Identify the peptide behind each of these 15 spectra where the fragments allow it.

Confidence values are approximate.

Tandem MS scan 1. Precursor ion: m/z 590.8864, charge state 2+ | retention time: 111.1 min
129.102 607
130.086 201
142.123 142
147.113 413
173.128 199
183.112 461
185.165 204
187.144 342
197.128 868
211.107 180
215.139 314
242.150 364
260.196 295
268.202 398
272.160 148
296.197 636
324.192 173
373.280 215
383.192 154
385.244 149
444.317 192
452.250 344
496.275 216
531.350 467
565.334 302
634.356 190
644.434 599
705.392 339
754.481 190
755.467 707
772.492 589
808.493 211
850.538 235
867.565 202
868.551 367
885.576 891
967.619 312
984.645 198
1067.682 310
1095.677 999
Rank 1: IT[Dehydrated]VLQLSALLK
Probability: 0.90
Alternatives: none in contention
Explained peaks: 885.576 is y8, 197.128 is b2, 755.467 is y7-NH3, 296.197 is b3, 129.102 is y1-H2O, 644.434 is y6, 772.492 is y7, 531.350 is y5, 183.112 is internal T[Dehydrated]V, 147.113 is y1, 268.202 is a3, 868.551 is y8-NH3, 242.150 is internal LQ, 967.619 is y9-NH3, 1067.682 is y10, 260.196 is y2, 373.280 is y3, 808.493 is b8, 867.565 is y8-H2O, 130.086 is y1-NH3, 984.645 is y9, 444.317 is y4, 754.481 is y7-H2O, 385.244 is internal LSAL, 272.160 is internal LSA

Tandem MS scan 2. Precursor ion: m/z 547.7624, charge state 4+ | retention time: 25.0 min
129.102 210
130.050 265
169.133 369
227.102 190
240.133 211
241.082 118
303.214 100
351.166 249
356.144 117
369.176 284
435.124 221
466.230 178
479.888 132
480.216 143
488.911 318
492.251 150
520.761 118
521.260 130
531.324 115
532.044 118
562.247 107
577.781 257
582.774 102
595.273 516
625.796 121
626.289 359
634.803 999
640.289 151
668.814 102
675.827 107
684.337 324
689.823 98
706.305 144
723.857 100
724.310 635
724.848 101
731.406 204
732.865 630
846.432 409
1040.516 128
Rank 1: [Glu->pyro-Glu]-EKEPEEPVNNGHDAEVERK
Probability: 0.65
Alternatives: none of these (confidence 0.35)
Explained peaks: 634.803 is y11 2+, 724.310 is b6, 732.865 is y13 2+, 595.273 is b5, 846.432 is y7, 626.289 is y11-NH3 2+, 684.337 is y12 2+, 488.911 is y13 3+, 369.176 is b3, 577.781 is y10 2+, 351.166 is b3-H2O, 240.133 is b2, 129.102 is y1-H2O, 731.406 is y6, 227.102 is internal EP, 466.230 is b4, 492.251 is y8 2+, 706.305 is b6-H2O, 521.260 is y9 2+ iso1, 1040.516 is y9, 625.796 is y11-H2O 2+, 520.761 is y9 2+, 356.144 is internal EPE, 531.324 is y4, 675.827 is y12-NH3 2+, 723.857 is y13-H2O 2+, 303.214 is y2

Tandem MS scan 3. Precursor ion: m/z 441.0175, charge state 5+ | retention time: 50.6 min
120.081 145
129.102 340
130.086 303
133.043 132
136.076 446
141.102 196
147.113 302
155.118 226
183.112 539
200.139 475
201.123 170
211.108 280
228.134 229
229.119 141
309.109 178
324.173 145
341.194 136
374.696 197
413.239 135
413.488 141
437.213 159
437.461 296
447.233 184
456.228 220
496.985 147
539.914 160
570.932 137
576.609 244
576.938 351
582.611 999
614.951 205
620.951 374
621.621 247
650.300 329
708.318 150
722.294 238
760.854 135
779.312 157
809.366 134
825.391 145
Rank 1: LNIDPQARHTYIC[Carbamidomethyl]DYH[Carbamidomethyl]K
Probability: 0.45
Alternatives: LNIDPQARH[Carbamidomethyl]TYIC[Carbamidomethyl]DYHK (confidence 0.25); none of these (confidence 0.30)
The fragments leave the site open.
Explained peaks for the first candidate: 582.611 is y13 3+, 200.139 is a2, 136.076 is Imm-Y, 129.102 is y1-H2O, 130.086 is y1-NH3, 147.113 is y1, 211.108 is b2-NH3, 228.134 is b2, 201.123 is internal ID-CO, 779.312 is y5, 229.119 is internal ID, 341.194 is y2, 760.854 is y11 2+, 133.043 is Imm-C(cam)

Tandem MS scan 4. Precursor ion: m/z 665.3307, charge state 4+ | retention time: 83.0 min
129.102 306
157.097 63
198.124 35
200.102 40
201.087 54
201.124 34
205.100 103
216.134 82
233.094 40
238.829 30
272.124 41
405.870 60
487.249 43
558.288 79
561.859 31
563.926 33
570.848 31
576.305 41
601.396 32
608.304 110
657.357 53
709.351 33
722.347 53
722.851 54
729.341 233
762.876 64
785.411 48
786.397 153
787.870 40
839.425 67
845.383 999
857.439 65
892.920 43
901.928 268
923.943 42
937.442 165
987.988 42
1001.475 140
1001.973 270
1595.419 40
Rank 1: TMGGGGRSRQVQPMMDLAQVAEAAS[Dehydrated]K
Probability: 0.35
Alternatives: none of these (confidence 0.65)
Explained peaks: 845.383 is b16 2+, 129.102 is y1-H2O, 1001.973 is b19 2+ iso1, 901.928 is b17 2+, 937.442 is b18 2+, 1001.475 is b19 2+, 608.304 is b12 2+, 205.100 is a2, 216.134 is y2, 558.288 is y6, 839.425 is y9-NH3, 405.870 is b12 3+, 201.087 is internal AE, 722.851 is b14 2+ iso1, 657.357 is y7, 722.347 is b14 2+, 785.411 is y8, 487.249 is y5, 892.920 is b17-H2O 2+, 272.124 is internal AEA, 233.094 is b2, 787.870 is b15 2+, 200.102 is internal AQ, 198.124 is y2-H2O, 563.926 is b16 3+

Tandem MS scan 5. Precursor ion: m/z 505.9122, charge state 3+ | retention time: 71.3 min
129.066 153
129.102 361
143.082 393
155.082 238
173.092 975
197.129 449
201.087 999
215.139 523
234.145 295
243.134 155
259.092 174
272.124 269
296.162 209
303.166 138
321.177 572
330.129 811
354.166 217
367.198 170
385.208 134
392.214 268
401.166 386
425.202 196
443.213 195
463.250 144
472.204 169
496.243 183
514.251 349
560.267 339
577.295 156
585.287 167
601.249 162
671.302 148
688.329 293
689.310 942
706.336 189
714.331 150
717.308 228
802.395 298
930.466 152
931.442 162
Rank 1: no peptide assigned

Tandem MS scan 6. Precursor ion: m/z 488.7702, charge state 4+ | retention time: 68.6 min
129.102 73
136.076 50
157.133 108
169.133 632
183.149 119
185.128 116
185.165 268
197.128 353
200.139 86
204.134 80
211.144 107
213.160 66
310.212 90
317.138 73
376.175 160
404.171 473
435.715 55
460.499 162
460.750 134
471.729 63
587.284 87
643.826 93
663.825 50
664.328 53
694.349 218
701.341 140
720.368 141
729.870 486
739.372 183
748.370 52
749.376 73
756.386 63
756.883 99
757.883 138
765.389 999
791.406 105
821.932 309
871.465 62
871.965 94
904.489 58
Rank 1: LPVIAATIYRN[Deamidated]TYRDGK
Probability: 0.95
Alternatives: none in contention
Explained peaks: 765.389 is y13 2+, 169.133 is internal PV-CO, 729.870 is y12 2+, 197.128 is internal PV, 821.932 is y14 2+, 185.165 is internal VI-CO, 694.349 is y11 2+, 739.372 is y6, 460.499 is y16 4+, 460.750 is y16 4+ iso1, 183.149 is a2, 185.128 is internal IA, 157.133 is internal IA-CO, 211.144 is b2, 756.883 is y13-H2O 2+ iso1, 871.965 is y15 2+ iso1, 643.826 is y10 2+, 310.212 is b3, 587.284 is y9 2+, 204.134 is y2, 129.102 is y1-H2O, 213.160 is internal VI, 756.386 is y13-H2O 2+, 871.465 is y15 2+, 136.076 is Imm-Y

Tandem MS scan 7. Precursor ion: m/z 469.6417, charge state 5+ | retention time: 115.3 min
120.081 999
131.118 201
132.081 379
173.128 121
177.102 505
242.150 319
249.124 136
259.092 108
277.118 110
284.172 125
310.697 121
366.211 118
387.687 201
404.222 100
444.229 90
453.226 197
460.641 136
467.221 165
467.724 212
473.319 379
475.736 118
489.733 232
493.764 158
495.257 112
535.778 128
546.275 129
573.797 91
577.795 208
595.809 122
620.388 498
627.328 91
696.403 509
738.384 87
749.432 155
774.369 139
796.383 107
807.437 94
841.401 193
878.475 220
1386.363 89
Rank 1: [Carbamidomethyl]-FDARFFHLVFEEEFGRIK
Probability: 0.35
Alternatives: none of these (confidence 0.65)
Explained peaks: 120.081 is Imm-F, 177.102 is a1, 620.388 is y5, 473.319 is y4, 489.733 is b7 2+, 878.475 is y7, 577.795 is y9 2+, 841.401 is b6, 749.432 is y6, 249.124 is internal FE-CO, 546.275 is b8 2+, 595.809 is b9 2+, 310.697 is y5 2+, 366.211 is y6-H2O 2+, 495.257 is y8-H2O 2+, 277.118 is internal FE, 259.092 is internal EE, 627.328 is y10 2+

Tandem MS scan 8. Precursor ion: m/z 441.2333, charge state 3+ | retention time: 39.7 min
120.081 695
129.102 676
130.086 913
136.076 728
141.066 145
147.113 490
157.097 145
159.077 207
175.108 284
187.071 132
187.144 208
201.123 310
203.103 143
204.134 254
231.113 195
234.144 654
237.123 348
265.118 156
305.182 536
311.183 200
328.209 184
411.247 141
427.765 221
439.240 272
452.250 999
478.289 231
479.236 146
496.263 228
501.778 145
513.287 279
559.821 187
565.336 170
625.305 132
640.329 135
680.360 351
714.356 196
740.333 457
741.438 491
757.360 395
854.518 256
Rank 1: [Carbamyl]-RKQGEDIFASK
Probability: 0.85
Alternatives: none of these (confidence 0.15)
Explained peaks: 452.250 is y4, 130.086 is y1-NH3, 120.081 is Imm-F, 129.102 is y1-H2O, 234.144 is y2, 305.182 is y3, 147.113 is y1, 740.333 is b6-NH3, 757.360 is b6, 680.360 is y6, 513.287 is b4, 439.240 is b3-NH3, 496.263 is b4-NH3, 159.077 is internal AS, 311.183 is b2-NH3, 328.209 is b2, 565.336 is y5, 141.066 is internal AS-H2O, 187.071 is internal GE, 625.305 is b5-NH3

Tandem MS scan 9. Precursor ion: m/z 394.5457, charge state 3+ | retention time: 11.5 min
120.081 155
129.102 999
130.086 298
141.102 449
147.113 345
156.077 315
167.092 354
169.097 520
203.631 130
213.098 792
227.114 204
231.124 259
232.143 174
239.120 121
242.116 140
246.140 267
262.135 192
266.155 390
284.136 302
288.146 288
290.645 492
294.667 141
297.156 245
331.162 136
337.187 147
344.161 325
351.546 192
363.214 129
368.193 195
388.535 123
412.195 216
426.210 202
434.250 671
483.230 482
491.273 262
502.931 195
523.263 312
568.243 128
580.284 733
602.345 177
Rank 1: KHPAPAPAQAH[Carbamidomethyl]
Probability: 0.75
Alternatives: none of these (confidence 0.25)
Explained peaks: 213.098 is y1, 580.284 is y5, 434.250 is b4, 290.645 is y5 2+, 483.230 is y4, 266.155 is b5 2+, 284.136 is y2, 297.156 is internal PAQ, 412.195 is y3, 368.193 is internal APAQ, 602.345 is b6, 337.187 is internal PAPA, 242.116 is y4 2+, 363.214 is b3

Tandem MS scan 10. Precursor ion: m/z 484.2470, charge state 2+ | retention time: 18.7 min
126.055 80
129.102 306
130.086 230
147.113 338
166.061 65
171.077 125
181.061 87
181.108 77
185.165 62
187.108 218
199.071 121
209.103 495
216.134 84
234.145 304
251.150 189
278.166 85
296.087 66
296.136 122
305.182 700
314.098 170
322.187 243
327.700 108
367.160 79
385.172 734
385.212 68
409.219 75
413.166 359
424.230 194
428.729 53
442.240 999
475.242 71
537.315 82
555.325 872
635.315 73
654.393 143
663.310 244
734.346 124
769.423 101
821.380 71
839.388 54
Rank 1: E[Dehydrated]SDVIHASK
Probability: 0.80
Alternatives: ES[Dehydrated]DVIHASK (confidence 0.10)
The fragments leave the site open.
Explained peaks for the first candidate: 442.240 is y4, 555.325 is y5, 385.172 is a4, 305.182 is y3, 209.103 is internal HA, 413.166 is b4, 147.113 is y1, 129.102 is y1-H2O, 234.145 is y2, 663.310 is b6, 322.187 is internal IHA, 130.086 is y1-NH3, 424.230 is y4-H2O, 251.150 is internal IH, 314.098 is b3, 654.393 is y6, 171.077 is a2, 734.346 is b7, 296.136 is internal HAS, 199.071 is b2, 327.700 is y6 2+, 769.423 is y7, 181.061 is b2-H2O, 278.166 is y5 2+, 216.134 is y2-H2O, 537.315 is y5-H2O, 181.108 is internal HA-CO, 409.219 is internal IHAS, 635.315 is a6, 475.242 is prec-H2O 2+, 821.380 is b8, 385.212 is y7 2+, 296.087 is b3-H2O, 428.729 is y8 2+

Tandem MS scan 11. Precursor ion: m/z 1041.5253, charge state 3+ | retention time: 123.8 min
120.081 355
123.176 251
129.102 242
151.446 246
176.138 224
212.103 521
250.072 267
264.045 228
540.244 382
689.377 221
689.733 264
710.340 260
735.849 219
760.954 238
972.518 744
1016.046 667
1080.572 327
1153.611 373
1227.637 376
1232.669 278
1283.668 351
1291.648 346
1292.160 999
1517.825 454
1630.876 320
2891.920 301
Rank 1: DGGPNVEFFQSPESLGQFDQIRVWLQK with an M+1 precursor
Probability: 0.50
Alternatives: DGGPNVEFFQ[Deamidated]SPESLGQFDQIRVWLQK (confidence 0.05); none of these (confidence 0.45)
A deamidated peptide is hard to tell from a heavier isotope of the unmodified one.
Explained peaks for the first candidate: 1292.160 is y21 2+ iso1, 972.518 is y16 2+, 1016.046 is y17 2+, 212.103 is internal GGP, 1517.825 is y12, 540.244 is b6, 1153.611 is y19 2+, 120.081 is Imm-F, 1291.648 is y21 2+, 1630.876 is y13, 129.102 is y1-H2O

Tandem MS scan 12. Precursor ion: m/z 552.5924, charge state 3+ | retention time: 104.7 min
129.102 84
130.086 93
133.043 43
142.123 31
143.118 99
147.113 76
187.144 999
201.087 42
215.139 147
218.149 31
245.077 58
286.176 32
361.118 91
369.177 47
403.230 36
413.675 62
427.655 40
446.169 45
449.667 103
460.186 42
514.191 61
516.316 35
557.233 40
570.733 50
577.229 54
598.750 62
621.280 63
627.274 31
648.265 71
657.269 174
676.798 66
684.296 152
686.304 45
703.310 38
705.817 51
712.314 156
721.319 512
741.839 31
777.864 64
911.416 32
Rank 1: TIAEC[Carbamidomethyl]VADELINAAK and a calcium ion in place of two protons (+37.947 Da), position not fixed by the fragments
Probability: 0.90
Alternatives: none in contention
Explained peaks: 187.144 is a2, 721.319 is y13 2+, 712.314 is y13-H2O 2+, 215.139 is b2, 130.086 is y1-NH3, 361.118 is internal AEC[Carbamidomethyl], 129.102 is y1-H2O, 147.113 is y1, 676.798 is y12-H2O 2+, 777.864 is y14 2+, 621.280 is y11 2+, 133.043 is Imm-C(cam), 201.087 is internal AE, 460.186 is internal AEC[Carbamidomethyl]V, 557.233 is b5-H2O, 403.230 is y4, 516.316 is y5, 911.416 is y8, 286.176 is b3, 218.149 is y2

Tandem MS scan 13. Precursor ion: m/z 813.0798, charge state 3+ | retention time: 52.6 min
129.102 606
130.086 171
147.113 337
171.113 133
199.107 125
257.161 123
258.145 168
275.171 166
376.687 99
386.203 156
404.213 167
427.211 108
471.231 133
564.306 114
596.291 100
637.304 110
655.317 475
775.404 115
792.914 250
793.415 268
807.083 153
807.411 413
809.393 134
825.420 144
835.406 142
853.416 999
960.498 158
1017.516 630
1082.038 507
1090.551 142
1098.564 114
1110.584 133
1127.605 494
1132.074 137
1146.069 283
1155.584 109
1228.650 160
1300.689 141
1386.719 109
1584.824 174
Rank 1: [Carbamidomethyl]-GAREPSPTPTSATPLRLEDEQK
Probability: 0.40
Alternatives: none of these (confidence 0.60)
Explained peaks: 853.416 is b8, 1017.516 is b19 2+, 129.102 is y1-H2O, 1082.038 is b20 2+, 1127.605 is y9, 655.317 is b6, 807.411 is prec-NH3 3+, 147.113 is y1, 1146.069 is b21 2+, 793.415 is y14 2+ iso1, 792.914 is y14 2+, 1584.824 is y14, 130.086 is y1-NH3, 258.145 is y2-NH3, 404.213 is y3, 275.171 is y2, 1228.650 is y10, 386.203 is y3-H2O, 807.083 is prec-H2O 3+, 825.420 is a8, 835.406 is b8-H2O, 171.113 is internal PT-CO, 471.231 is b4, 1110.584 is y9-NH3, 199.107 is internal PT, 257.161 is y2-H2O, 564.306 is y9 2+, 637.304 is b6-H2O, 1386.719 is y12, 427.211 is b8 2+, 596.291 is b12-H2O 2+, 376.687 is b7 2+

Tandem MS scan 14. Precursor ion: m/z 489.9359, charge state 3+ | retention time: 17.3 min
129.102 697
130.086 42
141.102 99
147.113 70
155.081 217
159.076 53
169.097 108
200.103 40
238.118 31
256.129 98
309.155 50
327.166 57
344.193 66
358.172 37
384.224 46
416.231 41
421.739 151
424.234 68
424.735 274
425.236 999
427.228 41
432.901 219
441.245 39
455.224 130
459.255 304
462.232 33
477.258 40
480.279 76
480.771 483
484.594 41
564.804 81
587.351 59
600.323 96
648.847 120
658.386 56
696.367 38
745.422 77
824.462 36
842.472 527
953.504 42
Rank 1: K[Carbamyl]PASAQPSAKPGSAK
Probability: 0.50
Alternatives: [Carbamyl]-KPASAQPSAKPGSAK (confidence 0.40)
The fragments leave the site open.
Explained peaks for the first candidate: 129.102 is y1-H2O, 842.472 is y9, 459.255 is y5, 432.901 is y14 3+, 421.739 is y9 2+, 455.224 is internal PASAQ, 648.847 is y14 2+, 256.129 is internal PAS, 600.323 is y13 2+, 564.804 is y12 2+, 745.422 is y8, 147.113 is y1, 344.193 is y4-H2O, 587.351 is y6, 327.166 is internal PASA, 658.386 is y7, 384.224 is internal PSAK, 130.086 is y1-NH3, 953.504 is y10-NH3, 427.228 is b4, 477.258 is y10-NH3 2+, 441.245 is y5-H2O, 358.172 is internal ASAQ, 824.462 is y9-H2O, 238.118 is internal PAS-H2O

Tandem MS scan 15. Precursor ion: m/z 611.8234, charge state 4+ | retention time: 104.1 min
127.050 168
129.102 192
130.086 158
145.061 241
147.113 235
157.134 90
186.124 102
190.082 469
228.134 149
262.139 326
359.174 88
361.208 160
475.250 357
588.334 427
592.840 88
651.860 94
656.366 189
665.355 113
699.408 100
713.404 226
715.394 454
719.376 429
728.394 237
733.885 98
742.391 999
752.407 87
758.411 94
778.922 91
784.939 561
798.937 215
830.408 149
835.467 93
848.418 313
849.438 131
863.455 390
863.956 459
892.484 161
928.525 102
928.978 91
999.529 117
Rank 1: [Carbamidomethyl]-DQGLTRAFRNIPGIEMLNVDK
Probability: 0.50
Alternatives: D[Carbamidomethyl]QGLTRAFRNIPGIEMLNVDK (confidence 0.10); none of these (confidence 0.40)
The fragments leave the site open.
Explained peaks for the first candidate: 742.391 is b13 2+, 863.956 is b15 2+ iso1, 715.394 is y19 3+, 719.376 is y6, 588.334 is y5, 863.455 is b15 2+, 475.250 is y4, 262.139 is y2, 848.418 is y7, 145.061 is a1, 147.113 is y1, 798.937 is b14 2+, 129.102 is y1-H2O, 361.208 is y3, 130.086 is y1-NH3, 830.408 is y7-H2O, 228.134 is internal NI, 665.355 is b11 2+, 733.885 is b13-NH3 2+, 928.978 is b16 2+, 359.174 is internal MLN

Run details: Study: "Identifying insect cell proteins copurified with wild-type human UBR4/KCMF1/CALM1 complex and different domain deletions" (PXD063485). The sample comes from Trichoplusia ni. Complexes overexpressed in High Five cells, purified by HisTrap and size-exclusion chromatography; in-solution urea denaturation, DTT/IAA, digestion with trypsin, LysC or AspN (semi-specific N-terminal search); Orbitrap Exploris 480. The sample: strain: High Five cells; material: purified recombinant human UBR4/KCMF1/CALM1 complex with copurified insect proteins; extract: HisTrap affinity and size-exclusion purification. The proteins were cleaved with trypsin. Spectra from Orbitrap Exploris 480, fragmentation method HCD.